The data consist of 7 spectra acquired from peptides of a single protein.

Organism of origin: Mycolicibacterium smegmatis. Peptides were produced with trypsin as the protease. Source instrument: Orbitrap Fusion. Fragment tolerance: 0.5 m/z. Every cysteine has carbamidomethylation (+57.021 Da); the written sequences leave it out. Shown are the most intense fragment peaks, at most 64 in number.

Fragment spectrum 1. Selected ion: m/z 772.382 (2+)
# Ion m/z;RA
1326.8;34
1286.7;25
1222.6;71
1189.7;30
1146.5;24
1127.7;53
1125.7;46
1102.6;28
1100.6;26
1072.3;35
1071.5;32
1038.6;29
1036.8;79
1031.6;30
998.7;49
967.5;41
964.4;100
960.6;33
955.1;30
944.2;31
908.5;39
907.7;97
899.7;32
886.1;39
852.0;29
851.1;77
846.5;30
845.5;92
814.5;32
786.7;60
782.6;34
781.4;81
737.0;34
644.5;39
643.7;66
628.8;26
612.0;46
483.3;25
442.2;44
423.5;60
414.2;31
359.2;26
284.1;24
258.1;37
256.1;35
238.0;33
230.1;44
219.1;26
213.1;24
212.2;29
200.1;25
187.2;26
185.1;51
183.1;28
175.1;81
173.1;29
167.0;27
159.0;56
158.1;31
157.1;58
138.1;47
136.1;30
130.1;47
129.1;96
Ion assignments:
| m/z | ion |
|---|---|
| 157.1 | y1-H2O+ |
| 175.1 | y1+ |
| 230.1 | a2+ |
| 258.1 | b2+ |
| 359.2 | y3+ |
| 423.5 | y7++ |
| 442.2 | b4+ |
| 643.7 | y12++ |
| 845.5 | y7+ |
| 846.5 | y7+ isotope |
| 1031.6 | y9+ |
| 1038.6 | b10-H2O+ |
| 1102.6 | y10+ |
| 1189.7 | y11+ |
| 1286.7 | y12+ |
Proposed sequence: WAPSAGEPM(+15.99)LEALR (0.99)

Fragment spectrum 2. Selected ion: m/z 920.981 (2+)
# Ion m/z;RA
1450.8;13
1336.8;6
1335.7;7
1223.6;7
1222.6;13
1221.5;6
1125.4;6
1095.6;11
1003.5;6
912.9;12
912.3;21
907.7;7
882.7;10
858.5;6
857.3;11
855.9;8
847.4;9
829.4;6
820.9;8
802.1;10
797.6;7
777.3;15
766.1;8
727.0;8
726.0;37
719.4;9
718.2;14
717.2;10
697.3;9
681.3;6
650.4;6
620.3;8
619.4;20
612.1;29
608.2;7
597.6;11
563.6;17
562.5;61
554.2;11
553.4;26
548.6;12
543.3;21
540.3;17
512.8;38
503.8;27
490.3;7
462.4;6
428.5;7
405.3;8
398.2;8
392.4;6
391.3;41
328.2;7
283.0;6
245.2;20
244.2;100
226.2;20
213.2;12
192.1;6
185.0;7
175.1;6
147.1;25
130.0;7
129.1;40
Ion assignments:
| m/z | ion |
|---|---|
| 129.1 | y1-H2O+ |
| 147.1 | y1+ |
| 226.2 | y2-H2O+ |
| 244.2 | y2+ or a3+ |
| 391.3 | y3+ |
| 392.4 | y3+ isotope |
| 462.4 | b8++ |
| 512.8 | b9++ |
| 543.3 | b5+ |
| 562.5 | b10++ |
| 612.1 | b11++ |
| 619.4 | y5+ |
| 620.3 | y5+ isotope |
| 726.0 | b13++ |
| 777.3 | b7-NH3+ |
| 912.3 | p-H2O++ |
| 1095.6 | a10+ |
| 1222.6 | b11+ |
| 1223.6 | b11+ isotope |
| 1335.7 | b12+ |
| 1336.8 | b12+ isotope |
| 1450.8 | b13+ |
Proposed sequence: LTGRDHNETVVLDFPK (0.99)

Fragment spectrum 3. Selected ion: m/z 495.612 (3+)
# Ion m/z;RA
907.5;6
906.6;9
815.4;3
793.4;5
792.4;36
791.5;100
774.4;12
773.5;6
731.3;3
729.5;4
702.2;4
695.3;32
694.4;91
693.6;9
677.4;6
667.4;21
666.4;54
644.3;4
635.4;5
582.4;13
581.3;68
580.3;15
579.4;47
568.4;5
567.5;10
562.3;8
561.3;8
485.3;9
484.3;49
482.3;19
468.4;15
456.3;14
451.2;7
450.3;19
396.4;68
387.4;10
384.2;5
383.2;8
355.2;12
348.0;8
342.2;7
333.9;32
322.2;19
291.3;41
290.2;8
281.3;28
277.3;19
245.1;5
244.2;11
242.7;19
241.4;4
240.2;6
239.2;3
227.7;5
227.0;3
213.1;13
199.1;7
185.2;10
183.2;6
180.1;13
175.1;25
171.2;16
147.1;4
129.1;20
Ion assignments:
| m/z | ion |
|---|---|
| 171.2 | a2+ |
| 175.1 | y1+ |
| 199.1 | b2+ |
| 242.7 | b4++ |
| 290.2 | y4++ |
| 291.3 | b5++ |
| 322.2 | y2+ |
| 348.0 | b6++ or y5++ |
| 355.2 | b3+ |
| 387.4 | b7-H2O++ or y6-H2O++ |
| 396.4 | y6++ or b7++ |
| 450.3 | y3+ |
| 451.2 | y3+ isotope |
| 456.3 | a4+ |
| 484.3 | b4+ |
| 485.3 | b4+ isotope |
| 561.3 | y4-H2O+ |
| 579.4 | y4+ |
| 580.3 | y4+ isotope |
| 581.3 | b5+ |
| 693.6 | y11++ |
| 694.4 | y5+ |
| 695.3 | y5+ isotope |
| 774.4 | b7-NH3+ or y6-NH3+ |
| 791.5 | y6+ or b7+ |
| 906.6 | b8+ |
| 907.5 | b8+ isotope |
Proposed sequence: VVREPIPDEKFR (0.99)

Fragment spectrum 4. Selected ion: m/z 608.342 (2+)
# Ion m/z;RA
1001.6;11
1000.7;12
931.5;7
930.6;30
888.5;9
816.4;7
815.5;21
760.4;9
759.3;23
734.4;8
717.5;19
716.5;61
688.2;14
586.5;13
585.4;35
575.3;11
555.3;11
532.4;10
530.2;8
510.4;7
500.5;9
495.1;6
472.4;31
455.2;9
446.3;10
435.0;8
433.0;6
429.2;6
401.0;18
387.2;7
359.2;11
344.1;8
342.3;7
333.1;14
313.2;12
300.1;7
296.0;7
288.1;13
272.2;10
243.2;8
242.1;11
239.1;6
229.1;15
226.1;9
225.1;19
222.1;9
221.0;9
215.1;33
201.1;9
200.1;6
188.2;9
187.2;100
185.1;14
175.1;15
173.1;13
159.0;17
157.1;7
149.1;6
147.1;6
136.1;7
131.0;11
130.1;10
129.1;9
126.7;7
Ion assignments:
| m/z | ion |
|---|---|
| 157.1 | y1-H2O+ |
| 173.1 | b2+ |
| 175.1 | y1+ |
| 288.1 | y2+ |
| 342.3 | y3-NH3+ |
| 359.2 | y3+ |
| 401.0 | b4+ |
| 472.4 | y4+ |
| 585.4 | y5+ |
| 586.5 | y5+ isotope |
| 716.5 | y6+ |
| 717.5 | y6+ isotope |
| 815.5 | y7+ |
| 816.4 | y7+ isotope |
| 930.6 | y8+ |
| 931.5 | y8+ isotope |
Proposed sequence: GDLDVMIIALR (0.99)

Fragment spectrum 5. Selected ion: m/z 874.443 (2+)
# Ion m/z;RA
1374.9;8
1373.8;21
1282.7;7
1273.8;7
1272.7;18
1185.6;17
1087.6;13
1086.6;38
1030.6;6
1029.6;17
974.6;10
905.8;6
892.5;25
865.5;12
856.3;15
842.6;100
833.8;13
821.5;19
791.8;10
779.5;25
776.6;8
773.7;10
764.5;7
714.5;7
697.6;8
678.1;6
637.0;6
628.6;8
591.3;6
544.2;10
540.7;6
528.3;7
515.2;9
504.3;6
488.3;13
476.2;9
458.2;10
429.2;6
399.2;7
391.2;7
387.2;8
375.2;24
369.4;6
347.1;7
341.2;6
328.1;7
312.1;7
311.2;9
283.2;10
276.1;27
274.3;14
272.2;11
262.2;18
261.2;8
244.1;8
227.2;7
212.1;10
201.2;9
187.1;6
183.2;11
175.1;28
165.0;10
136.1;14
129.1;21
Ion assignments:
| m/z | ion |
|---|---|
| 175.1 | y1+ |
| 244.1 | y2-H2O+ |
| 262.2 | y2+ |
| 276.1 | b2+ |
| 347.1 | a3+ |
| 375.2 | b3+ |
| 391.2 | y3+ |
| 458.2 | b4-H2O+ |
| 476.2 | b4+ |
| 504.3 | y4+ |
| 515.2 | y9++ |
| 637.0 | y12++ |
| 764.5 | y6+ |
| 821.5 | y7+ |
| 865.5 | p-H2O++ |
| 892.5 | y8+ |
| 1029.6 | y9+ |
| 1030.6 | y9+ isotope |
| 1086.6 | y10+ |
| 1087.6 | y10+ isotope |
| 1185.6 | y11+ |
| 1272.7 | y12+ |
| 1273.8 | y12+ isotope |
| 1373.8 | y13+ |
| 1374.9 | y13+ isotope |
Proposed sequence: M(+15.99)QVTSVGHAGFLIESR (0.99)

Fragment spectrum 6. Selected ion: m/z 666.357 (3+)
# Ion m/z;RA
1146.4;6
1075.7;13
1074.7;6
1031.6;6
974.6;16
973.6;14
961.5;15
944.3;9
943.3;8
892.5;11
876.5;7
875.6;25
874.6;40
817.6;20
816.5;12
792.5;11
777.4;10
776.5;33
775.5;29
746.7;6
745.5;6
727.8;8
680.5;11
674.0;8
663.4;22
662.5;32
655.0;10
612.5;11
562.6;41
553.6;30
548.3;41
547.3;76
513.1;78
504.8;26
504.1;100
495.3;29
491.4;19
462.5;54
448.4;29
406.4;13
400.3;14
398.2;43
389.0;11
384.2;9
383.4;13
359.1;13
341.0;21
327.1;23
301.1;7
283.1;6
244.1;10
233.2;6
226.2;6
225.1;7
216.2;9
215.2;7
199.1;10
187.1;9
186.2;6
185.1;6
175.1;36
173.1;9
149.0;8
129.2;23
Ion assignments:
| m/z | ion |
|---|---|
| 175.1 | y1+ |
| 187.1 | a2+ |
| 215.2 | b2+ |
| 244.1 | a3+ |
| 359.1 | y9+++ |
| 398.2 | b7++ |
| 400.3 | y3+ |
| 462.5 | b8++ |
| 513.1 | b9++ |
| 547.3 | y4+ |
| 562.6 | b10++ |
| 662.5 | y5+ |
| 680.5 | b6+ |
| 727.8 | y12++ |
| 775.5 | y6+ |
| 776.5 | y13-H2O++ or b7-H2O+ |
| 874.6 | y7+ |
| 875.6 | y7+ isotope |
| 973.6 | y8+ |
| 1074.7 | y9+ |
Proposed sequence: LTGRDHNETVVLDFPKR (0.99)

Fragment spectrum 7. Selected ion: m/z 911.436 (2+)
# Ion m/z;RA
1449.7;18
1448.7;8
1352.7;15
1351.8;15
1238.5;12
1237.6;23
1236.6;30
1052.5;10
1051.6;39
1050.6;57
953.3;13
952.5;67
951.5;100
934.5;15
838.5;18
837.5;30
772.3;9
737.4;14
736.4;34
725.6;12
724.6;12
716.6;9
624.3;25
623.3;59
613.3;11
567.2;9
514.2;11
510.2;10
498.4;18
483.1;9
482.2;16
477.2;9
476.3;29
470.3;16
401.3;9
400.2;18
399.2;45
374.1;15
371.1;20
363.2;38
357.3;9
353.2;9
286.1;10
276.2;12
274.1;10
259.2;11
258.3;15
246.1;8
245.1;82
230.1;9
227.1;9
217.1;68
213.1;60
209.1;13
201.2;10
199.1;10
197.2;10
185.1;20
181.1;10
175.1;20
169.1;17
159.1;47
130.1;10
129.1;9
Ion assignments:
| m/z | ion |
|---|---|
| 159.1 | immonium W |
| 175.1 | y1+ |
| 217.1 | a2+ |
| 227.1 | b2-H2O+ |
| 245.1 | b2+ |
| 276.2 | y2+ |
| 363.2 | y3+ |
| 374.1 | b3+ |
| 476.3 | y4+ |
| 477.2 | y4+ isotope |
| 623.3 | y5+ |
| 624.3 | y5+ isotope |
| 736.4 | y6+ |
| 737.4 | y6+ isotope |
| 772.3 | b6+ |
| 837.5 | y7+ |
| 838.5 | y7+ isotope |
| 934.5 | y8-NH3+ |
| 951.5 | y8+ |
| 952.5 | y8+ isotope |
| 1050.6 | y9+ |
| 1051.6 | y9+ isotope |
| 1236.6 | y10+ |
| 1237.6 | y10+ isotope |
| 1351.8 | y11+ |
| 1352.7 | y11+ isotope |
| 1448.7 | y12+ |
Proposed sequence: DEEPDWVNTIFLSTR (0.99)

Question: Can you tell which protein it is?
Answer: Putative Rieske 2Fe-2S iron-sulfur protein MSMEG_6410/MSMEI_6242 (MSMEG_6410, A0R635).

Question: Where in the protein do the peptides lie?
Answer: MQVTSVGHAGFLIESR (1-16), GDLDVMIIALR (117-127), WAPSAGEPMLEALR (322-335), LTGRDHNETVVLDFPK (360-375), LTGRDHNETVVLDFPKR (360-376), VVREPIPDEKFR (377-388), DEEPDWVNTIFLSTR (404-418).

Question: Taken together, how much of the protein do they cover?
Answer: They cover 16% of the protein, 85 of its 518 residues.